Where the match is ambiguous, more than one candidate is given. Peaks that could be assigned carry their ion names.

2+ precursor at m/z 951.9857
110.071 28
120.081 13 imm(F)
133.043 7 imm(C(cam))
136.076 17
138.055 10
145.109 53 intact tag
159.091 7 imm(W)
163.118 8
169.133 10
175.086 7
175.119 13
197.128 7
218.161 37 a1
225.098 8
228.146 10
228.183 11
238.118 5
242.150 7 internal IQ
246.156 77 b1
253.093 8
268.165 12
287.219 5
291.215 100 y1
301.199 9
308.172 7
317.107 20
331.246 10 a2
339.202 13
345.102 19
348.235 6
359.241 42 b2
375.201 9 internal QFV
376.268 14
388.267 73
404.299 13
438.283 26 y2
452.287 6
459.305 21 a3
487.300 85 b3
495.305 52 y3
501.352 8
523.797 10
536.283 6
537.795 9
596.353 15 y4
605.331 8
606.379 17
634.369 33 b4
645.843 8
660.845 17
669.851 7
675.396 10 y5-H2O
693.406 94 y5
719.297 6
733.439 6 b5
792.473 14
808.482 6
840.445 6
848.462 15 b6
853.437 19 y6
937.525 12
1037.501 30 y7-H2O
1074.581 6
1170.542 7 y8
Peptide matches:
  [+144.1021]-TIQFVDW[+15.9949]C[+57.0215]PTGFK[+144.1021]	0.90
Modified residues: an iTRAQ 4-plex tag on the N-terminus, oxidation on W7, carbamidomethylation on C8 and an iTRAQ 4-plex tag on K13 | Elemental formula: C83[13C]6H131N19[15N]2O23S | Matched intensity: 62% | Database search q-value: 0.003 | Residues whose order the peaks leave open: none

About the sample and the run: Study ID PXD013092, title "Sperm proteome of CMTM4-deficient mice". Organism(s): Mus musculus. Experimental condition: material: sperm; itraq mix: Cmtm4 knockout and wild type. Proteins were subjected to digestion with trypsin. Acquisition instrument: Q Exactive.